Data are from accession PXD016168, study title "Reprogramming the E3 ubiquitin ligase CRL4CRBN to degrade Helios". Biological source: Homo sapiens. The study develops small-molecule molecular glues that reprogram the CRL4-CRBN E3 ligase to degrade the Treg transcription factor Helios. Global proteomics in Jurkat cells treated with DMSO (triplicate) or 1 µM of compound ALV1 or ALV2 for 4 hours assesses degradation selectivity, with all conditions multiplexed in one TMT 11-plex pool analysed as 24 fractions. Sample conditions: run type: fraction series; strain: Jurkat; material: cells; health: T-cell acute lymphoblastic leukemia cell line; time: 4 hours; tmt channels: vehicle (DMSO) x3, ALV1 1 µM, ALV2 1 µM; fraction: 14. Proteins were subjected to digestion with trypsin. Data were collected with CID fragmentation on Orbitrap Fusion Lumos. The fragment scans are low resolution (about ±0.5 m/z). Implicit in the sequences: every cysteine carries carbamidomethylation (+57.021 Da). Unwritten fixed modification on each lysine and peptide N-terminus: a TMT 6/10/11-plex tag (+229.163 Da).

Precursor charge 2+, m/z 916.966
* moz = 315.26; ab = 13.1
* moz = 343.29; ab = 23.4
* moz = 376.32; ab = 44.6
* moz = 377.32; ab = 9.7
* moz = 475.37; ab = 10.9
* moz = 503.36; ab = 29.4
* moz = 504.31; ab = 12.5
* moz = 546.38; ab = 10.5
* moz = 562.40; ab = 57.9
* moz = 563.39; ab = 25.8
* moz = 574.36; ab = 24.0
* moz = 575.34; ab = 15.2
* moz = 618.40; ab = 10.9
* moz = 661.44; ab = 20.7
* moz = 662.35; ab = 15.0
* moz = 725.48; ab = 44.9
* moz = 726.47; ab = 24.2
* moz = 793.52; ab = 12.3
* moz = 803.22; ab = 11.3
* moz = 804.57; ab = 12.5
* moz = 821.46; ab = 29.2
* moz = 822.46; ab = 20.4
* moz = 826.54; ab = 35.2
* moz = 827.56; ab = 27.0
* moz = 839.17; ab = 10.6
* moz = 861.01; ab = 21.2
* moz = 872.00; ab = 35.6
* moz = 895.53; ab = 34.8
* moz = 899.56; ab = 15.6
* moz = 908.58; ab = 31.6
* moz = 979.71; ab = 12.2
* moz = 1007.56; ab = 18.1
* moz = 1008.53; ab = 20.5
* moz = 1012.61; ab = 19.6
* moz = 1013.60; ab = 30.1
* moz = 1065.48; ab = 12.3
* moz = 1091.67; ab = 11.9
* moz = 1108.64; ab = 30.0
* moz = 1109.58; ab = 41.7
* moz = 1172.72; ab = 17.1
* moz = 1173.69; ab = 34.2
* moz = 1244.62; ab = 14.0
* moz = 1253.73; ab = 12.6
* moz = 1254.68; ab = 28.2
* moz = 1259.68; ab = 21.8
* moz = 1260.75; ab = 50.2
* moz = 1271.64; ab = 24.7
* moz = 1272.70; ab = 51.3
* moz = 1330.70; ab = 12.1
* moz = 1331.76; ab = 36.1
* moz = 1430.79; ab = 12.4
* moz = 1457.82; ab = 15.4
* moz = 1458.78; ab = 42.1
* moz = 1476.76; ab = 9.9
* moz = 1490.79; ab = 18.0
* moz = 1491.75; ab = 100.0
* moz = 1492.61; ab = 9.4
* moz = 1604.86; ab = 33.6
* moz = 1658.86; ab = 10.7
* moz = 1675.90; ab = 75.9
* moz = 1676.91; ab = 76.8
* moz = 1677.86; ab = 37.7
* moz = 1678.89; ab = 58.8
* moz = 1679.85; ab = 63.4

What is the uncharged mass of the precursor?
Neutral mass = 2 × (m/z − 1.00728) = 1831.917 Da.

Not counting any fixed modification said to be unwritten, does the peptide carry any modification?
Negative.

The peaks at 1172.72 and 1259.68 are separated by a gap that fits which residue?
Difference 86.96, in line with serine (S) (residue mass 87.03).

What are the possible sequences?
1. LCASCWTYWK - 99%

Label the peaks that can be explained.
376.32: y1 | 562.40: y2 | 725.48: y3 | 826.54: y4 | 1012.61: y5 | 1172.72: y6 | 1259.68: y7 | 1330.70: y8 | 1490.79: y9 | 343.29: b1 | 503.36: b2 | 574.36: b3 | 661.44: b4 | 821.46: b5 | 1007.56: b6 | 1108.64: b7 | 1271.64: b8 | 1457.82: b9 | 315.26: a1 | 475.37: a2 | 546.38: a3 | 377.32: y1 isotope | 504.31: b2 isotope | 563.39: y2 isotope | 726.47: y3 isotope

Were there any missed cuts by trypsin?
No missed cleavages.

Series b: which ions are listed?
b1, b2, b3, b4, b5, b6, b7, b8 and b9.